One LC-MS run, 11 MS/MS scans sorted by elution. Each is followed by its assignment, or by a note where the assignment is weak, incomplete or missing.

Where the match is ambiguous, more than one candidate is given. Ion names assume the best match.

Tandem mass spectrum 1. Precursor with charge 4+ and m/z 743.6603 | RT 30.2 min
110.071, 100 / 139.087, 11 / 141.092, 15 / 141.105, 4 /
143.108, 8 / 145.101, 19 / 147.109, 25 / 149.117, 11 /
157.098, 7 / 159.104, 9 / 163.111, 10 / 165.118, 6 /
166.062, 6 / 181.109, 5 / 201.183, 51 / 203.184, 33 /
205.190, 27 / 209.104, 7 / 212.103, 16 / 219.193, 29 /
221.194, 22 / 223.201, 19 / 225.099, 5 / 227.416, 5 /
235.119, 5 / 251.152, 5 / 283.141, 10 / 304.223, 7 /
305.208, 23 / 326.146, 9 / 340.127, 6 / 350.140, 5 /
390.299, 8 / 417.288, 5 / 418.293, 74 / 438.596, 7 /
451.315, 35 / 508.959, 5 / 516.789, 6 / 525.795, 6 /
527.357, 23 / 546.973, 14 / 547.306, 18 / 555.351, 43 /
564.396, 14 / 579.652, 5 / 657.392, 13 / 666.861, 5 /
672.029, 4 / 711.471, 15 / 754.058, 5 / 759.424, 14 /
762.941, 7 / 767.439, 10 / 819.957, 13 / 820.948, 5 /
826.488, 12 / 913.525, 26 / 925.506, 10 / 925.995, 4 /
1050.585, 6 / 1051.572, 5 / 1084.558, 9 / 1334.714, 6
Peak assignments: 110.071 -> immonium H, 181.109 -> int(AH-CO), 209.104 -> int(AH), 212.103 -> int(NP), 225.099 -> int(HS), 235.119 -> int(HP), 283.141 -> int(PNA), 326.146 -> int(NPN), 390.299 -> a1, 418.293 -> b1, 438.596 -> b6+++, 451.315 -> y1, 508.959 -> b8+++, 516.789 -> y6-H2O++, 525.795 -> y6++, 527.357 -> a2, 546.973 -> b9+++, 547.306 -> b9+++ isotope, 555.351 -> b2, 564.396 -> y2, 657.392 -> b6++, 666.861 -> y9++, 711.471 -> y3, 754.058 -> b15+++, 759.424 -> int(PDK[iTRAQ8plex]N), 762.941 -> b8++, 767.439 -> b4, 819.957 -> b9++, 826.488 -> y4, 913.525 -> y5, 925.506 -> b11++, 1050.585 -> y6
Peptide: [iTRAQ8plex]-LHPDK[iTRAQ8plex]NPNNPNAHSDFLK[iTRAQ8plex] selected as M+1 (confidence 98%)

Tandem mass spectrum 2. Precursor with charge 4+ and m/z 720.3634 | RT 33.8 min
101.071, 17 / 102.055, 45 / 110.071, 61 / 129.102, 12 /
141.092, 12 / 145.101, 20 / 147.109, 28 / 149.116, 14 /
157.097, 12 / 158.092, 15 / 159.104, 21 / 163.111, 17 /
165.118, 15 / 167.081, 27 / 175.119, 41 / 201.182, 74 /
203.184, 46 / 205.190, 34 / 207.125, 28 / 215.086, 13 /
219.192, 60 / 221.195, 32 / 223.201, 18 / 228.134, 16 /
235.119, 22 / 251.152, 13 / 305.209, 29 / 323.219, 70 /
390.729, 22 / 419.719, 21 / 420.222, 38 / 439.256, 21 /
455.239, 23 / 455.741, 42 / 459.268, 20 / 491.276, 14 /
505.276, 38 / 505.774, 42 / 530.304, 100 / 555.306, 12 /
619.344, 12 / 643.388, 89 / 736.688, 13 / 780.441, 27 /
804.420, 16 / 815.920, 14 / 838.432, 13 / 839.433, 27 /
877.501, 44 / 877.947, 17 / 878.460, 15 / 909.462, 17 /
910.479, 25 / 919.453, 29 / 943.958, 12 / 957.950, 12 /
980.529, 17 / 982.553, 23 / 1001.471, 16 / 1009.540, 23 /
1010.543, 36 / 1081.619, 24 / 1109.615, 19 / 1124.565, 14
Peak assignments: 102.055 -> immonium E, 110.071 -> immonium H, 158.092 -> y1-NH3, 175.119 -> y1, 390.729 -> y7++, 439.256 -> y8++, 459.268 -> y4, 530.304 -> y5, 643.388 -> y6, 780.441 -> y7, 877.501 -> y8, 877.947 -> b10++, 957.950 -> b11++, 1001.471 -> b12++, 1124.565 -> y10
Peptide: [iTRAQ8plex]-Q[Ammonia-loss]MEK[iTRAQ8plex]DETVSDC[Carbamidomethyl]SPHIANIGR (confidence 35%) or anything else (confidence 65%)

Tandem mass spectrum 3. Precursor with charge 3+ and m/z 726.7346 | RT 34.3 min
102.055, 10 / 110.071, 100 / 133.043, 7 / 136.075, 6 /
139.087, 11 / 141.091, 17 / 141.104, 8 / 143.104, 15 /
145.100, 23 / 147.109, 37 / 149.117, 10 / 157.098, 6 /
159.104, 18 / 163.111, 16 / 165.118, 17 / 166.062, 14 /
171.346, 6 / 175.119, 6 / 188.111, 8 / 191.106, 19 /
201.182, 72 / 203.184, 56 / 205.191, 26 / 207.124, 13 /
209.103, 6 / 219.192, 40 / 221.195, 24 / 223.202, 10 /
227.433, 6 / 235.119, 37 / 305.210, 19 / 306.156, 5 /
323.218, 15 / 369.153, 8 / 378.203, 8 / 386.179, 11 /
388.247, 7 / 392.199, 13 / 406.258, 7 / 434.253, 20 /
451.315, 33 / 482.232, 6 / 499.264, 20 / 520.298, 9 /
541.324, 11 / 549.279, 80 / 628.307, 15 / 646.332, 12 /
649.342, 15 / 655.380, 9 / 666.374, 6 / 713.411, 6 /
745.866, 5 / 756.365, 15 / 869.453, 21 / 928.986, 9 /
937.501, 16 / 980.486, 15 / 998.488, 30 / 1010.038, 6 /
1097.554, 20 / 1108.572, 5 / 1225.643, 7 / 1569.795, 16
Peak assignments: 102.055 -> immonium E, 175.119 -> y1, 305.210 -> cleaved tag, 369.153 -> y3-NH3, 386.179 -> y3, 406.258 -> b1, 482.232 -> y4-NH3, 499.264 -> y4, 520.298 -> b2, 541.324 -> b4++, 549.279 -> y9++, 628.307 -> y5, 649.342 -> b3, 655.380 -> b6++, 756.365 -> y6, 869.453 -> y7, 980.486 -> y8-H2O, 998.488 -> y8, 1097.554 -> y9
Peptide: [iTRAQ8plex]-TNEK[iTRAQ8plex]VELQELND[Dehydrated]R (confidence 90%)

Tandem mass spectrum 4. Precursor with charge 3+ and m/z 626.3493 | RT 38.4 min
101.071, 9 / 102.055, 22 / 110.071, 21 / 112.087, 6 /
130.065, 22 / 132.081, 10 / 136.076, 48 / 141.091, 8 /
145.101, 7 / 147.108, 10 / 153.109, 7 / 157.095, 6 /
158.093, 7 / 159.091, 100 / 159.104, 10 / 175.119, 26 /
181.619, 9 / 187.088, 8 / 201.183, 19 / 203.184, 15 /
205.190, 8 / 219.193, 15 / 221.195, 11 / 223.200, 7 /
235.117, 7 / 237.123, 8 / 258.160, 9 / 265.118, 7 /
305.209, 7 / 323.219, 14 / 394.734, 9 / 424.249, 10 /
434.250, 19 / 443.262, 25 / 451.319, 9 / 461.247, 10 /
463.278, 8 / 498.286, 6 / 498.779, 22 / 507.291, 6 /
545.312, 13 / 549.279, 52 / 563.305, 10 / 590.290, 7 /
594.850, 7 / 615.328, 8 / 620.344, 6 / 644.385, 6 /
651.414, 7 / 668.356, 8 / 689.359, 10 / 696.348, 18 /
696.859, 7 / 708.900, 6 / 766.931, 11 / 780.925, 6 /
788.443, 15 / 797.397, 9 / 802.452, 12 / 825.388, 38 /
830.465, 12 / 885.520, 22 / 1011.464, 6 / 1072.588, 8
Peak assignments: 102.055 -> immonium E, 112.087 -> immonium R-NH3, 158.093 -> y1-NH3, 175.119 -> y1, 424.249 -> b4++, 461.247 -> y5, 545.312 -> b6++, 590.290 -> y6, 594.850 -> b7++, 620.344 -> p-H2O+++, 644.385 -> b8++, 689.359 -> y7, 708.900 -> b9++, 780.925 -> b11++, 830.465 -> b4-NH3, 1072.588 -> b6-NH3
Peptide: [iTRAQ8plex]-TIRD[Carbamidomethyl]LEVVEGSAAR (confidence 35%) or anything else (confidence 65%)

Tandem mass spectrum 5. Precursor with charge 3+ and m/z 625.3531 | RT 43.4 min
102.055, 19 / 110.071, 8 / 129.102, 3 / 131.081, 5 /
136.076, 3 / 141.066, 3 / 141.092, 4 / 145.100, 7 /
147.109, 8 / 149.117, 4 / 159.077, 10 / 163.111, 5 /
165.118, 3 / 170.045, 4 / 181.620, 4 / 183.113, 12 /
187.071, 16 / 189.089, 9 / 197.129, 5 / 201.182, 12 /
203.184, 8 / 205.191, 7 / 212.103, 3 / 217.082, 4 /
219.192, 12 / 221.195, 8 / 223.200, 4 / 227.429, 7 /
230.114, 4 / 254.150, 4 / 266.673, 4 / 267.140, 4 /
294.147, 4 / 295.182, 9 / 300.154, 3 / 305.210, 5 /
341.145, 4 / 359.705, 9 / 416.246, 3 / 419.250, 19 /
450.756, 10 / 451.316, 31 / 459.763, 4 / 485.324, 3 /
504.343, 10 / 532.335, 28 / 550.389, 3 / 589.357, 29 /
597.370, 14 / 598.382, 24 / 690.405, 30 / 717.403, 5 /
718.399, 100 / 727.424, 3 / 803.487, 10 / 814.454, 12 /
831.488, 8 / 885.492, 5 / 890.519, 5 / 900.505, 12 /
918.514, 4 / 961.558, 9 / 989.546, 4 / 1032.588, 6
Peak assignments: nothing assigned
Peptide: no confident match

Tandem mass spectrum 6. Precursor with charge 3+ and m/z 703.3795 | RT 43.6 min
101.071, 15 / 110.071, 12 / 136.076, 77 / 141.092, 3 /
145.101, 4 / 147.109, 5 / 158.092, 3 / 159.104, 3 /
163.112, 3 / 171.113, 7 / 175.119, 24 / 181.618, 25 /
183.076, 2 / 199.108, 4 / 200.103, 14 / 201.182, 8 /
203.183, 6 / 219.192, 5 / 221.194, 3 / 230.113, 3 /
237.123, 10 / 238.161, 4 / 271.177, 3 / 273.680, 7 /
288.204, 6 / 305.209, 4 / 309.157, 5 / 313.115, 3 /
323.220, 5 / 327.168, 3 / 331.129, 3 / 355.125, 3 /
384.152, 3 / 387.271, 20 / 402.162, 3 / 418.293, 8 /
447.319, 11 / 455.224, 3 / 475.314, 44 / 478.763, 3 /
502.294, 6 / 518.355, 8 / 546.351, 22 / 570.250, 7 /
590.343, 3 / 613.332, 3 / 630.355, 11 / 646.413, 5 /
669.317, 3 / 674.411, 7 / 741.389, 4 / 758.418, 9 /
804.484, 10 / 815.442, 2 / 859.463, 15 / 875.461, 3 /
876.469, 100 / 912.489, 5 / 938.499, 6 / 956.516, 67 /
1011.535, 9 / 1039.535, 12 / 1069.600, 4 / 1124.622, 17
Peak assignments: nothing assigned
Peptide: unknown

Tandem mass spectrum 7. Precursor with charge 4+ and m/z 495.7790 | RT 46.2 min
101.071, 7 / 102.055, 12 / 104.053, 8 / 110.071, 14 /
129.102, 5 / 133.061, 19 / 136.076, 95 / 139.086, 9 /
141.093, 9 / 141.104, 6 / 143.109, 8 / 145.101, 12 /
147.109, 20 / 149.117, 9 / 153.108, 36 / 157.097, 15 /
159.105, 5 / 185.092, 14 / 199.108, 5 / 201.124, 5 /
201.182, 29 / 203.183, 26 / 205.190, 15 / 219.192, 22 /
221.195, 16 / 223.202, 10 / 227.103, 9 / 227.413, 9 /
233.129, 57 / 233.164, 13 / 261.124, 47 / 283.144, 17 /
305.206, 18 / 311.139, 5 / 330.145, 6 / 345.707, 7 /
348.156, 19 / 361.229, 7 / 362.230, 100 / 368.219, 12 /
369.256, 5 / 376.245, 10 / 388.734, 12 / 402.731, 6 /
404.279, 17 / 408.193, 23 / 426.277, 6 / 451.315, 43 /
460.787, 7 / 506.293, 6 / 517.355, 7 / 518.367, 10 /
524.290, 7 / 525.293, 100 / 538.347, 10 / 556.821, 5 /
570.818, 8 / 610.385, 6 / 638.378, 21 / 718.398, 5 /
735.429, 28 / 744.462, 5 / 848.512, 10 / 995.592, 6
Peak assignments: 136.076 -> immonium Y, 330.145 -> int(SPY-H2O), 348.156 -> int(SPY), 362.230 -> b1, 368.219 -> y4++, 408.193 -> int(PYF), 451.315 -> y1, 525.293 -> b2, 538.347 -> y2, 570.818 -> y7-H2O++, 610.385 -> a3, 638.378 -> b3, 718.398 -> y4-NH3, 735.429 -> y4, 848.512 -> y5, 995.592 -> y6
Peptide: [iTRAQ8plex]-GYISPYFINT[Dehydrated]SK[iTRAQ8plex] (confidence 85%) or anything else (confidence 15%)

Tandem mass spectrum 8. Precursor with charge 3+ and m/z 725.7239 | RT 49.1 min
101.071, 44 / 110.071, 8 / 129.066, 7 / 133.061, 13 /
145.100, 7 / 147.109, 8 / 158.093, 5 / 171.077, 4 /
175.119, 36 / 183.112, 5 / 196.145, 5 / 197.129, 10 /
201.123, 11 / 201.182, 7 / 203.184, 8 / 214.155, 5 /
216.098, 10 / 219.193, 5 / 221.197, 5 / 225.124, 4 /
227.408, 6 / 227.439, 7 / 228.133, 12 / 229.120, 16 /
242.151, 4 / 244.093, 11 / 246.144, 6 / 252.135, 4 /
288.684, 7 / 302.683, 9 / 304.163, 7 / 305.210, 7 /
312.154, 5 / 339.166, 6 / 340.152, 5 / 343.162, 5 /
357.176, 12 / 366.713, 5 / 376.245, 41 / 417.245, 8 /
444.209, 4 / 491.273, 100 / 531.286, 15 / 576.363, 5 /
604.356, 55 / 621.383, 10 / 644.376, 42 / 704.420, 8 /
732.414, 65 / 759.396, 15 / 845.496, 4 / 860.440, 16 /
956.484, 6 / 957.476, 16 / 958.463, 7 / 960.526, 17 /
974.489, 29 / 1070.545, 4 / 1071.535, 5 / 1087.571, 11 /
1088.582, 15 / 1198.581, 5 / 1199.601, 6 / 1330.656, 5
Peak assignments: 101.071 -> immonium Q, 158.093 -> y1-NH3, 175.119 -> y1, 214.155 -> int(LQ-CO), 216.098 -> int(NT), 228.133 -> int(LN), 242.151 -> int(LQ), 244.093 -> int(DQ), 304.163 -> y2, 305.210 -> cleaved tag, 343.162 -> int(DLN), 357.176 -> int(N[Deamidated]LQ), 376.245 -> b1, 417.245 -> y3, 444.209 -> int(LNTD), 491.273 -> b2, 531.286 -> y4, 576.363 -> a3, 604.356 -> b3, 644.376 -> y5, 704.420 -> a4, 732.414 -> b4, 759.396 -> y6, 845.496 -> b5, 860.440 -> y7, 956.484 -> y8-H2O, 957.476 -> y8-NH3, 960.526 -> b6, 974.489 -> y8, 1070.545 -> y9-NH3, 1087.571 -> y9, 1088.582 -> b7, 1330.656 -> y11
Peptide: [iTRAQ8plex]-AN[Deamidated]LQIDQLNTDLNLER (confidence 99%)

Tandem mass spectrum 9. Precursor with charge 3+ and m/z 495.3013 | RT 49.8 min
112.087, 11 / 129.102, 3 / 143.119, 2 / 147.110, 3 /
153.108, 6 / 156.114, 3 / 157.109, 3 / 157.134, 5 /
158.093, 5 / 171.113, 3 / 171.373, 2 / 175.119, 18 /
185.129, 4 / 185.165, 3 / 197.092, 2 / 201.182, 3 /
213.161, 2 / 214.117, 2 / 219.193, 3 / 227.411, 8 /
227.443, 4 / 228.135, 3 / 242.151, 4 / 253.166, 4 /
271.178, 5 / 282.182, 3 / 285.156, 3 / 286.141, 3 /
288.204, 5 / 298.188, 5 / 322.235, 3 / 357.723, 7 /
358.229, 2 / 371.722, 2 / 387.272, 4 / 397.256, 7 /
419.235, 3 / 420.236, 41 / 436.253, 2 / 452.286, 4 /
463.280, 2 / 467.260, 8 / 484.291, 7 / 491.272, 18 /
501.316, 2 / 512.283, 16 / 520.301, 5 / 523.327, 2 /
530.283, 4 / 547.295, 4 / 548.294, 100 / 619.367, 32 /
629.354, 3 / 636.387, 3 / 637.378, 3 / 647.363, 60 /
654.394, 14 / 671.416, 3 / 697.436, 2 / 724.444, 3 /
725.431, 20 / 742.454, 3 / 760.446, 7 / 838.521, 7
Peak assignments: nothing assigned
Peptide: no confident match

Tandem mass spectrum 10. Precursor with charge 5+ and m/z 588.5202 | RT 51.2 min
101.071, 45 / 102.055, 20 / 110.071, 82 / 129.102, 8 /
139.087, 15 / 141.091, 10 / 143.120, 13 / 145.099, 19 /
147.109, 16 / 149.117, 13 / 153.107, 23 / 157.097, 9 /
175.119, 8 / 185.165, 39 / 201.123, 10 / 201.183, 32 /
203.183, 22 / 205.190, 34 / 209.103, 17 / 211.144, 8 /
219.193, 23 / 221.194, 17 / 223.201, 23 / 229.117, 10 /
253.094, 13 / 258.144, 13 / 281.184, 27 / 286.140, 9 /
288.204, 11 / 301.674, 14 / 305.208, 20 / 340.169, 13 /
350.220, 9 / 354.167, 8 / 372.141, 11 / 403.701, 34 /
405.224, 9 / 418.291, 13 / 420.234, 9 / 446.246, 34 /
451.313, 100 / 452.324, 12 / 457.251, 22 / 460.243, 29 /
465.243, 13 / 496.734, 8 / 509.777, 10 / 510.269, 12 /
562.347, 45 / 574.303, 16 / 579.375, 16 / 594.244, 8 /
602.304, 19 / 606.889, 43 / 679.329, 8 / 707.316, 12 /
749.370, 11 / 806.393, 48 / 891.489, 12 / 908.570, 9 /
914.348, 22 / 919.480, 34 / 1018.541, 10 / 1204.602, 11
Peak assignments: 101.071 -> immonium Q, 102.055 -> immonium E, 110.071 -> immonium H, 185.165 -> a2, 201.123 -> int(TV), 209.103 -> int(HA), 229.117 -> int(VE), 253.094 -> int(HD), 286.140 -> int(VEG), 350.220 -> b3, 403.701 -> b7++, 451.313 -> y1, 460.243 -> b8++, 465.243 -> b4, 509.777 -> b9++, 562.347 -> y2-NH3, 574.303 -> b10++, 579.375 -> y2, 602.304 -> b5, 749.370 -> b6, 806.393 -> b7, 919.480 -> b8, 1018.541 -> b9, 1204.602 -> b11
Peptide: VIHDHFGIVEGLM[Oxidation]TTVHAITATQK[iTRAQ8plex] (confidence 90%)

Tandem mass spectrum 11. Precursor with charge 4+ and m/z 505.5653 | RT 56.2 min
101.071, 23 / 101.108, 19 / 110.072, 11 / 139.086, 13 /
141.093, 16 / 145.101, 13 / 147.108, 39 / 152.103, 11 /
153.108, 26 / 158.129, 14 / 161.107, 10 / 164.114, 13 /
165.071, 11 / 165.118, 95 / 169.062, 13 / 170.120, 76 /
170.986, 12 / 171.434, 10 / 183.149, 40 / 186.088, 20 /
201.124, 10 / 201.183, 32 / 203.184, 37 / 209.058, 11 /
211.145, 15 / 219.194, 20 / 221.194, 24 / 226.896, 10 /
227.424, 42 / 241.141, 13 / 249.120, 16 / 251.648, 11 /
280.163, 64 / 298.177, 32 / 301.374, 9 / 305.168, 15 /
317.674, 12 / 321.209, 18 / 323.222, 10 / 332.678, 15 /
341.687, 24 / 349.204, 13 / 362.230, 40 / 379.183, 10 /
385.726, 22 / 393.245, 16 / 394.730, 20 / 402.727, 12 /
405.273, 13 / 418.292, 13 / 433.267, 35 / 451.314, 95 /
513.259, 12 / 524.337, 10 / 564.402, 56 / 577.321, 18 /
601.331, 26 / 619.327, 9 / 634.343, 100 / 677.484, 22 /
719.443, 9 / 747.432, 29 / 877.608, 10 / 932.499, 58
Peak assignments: 101.071 -> immonium Q, 280.163 -> int(PLS-H2O), 298.177 -> int(PLS), 362.230 -> b1, 405.273 -> a2, 433.267 -> b2, 451.314 -> y1, 564.402 -> y2, 577.321 -> b4, 634.343 -> b5, 677.484 -> y3, 747.432 -> b6, 877.608 -> y5, 932.499 -> b8
Peptide: [iTRAQ8plex]-GASGGIGQPLSLLLK[iTRAQ8plex] (confidence 99%)

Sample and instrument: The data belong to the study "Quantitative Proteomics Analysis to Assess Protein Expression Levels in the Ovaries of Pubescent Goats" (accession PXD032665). The sample material stems from Capra hircus. Experimental condition: strain: Anhui white goat; material: ovary; itraq mix: prepubertal and pubertal ovaries. The enzyme used for digestion was trypsin. These spectra were measured on Q Exactive HF.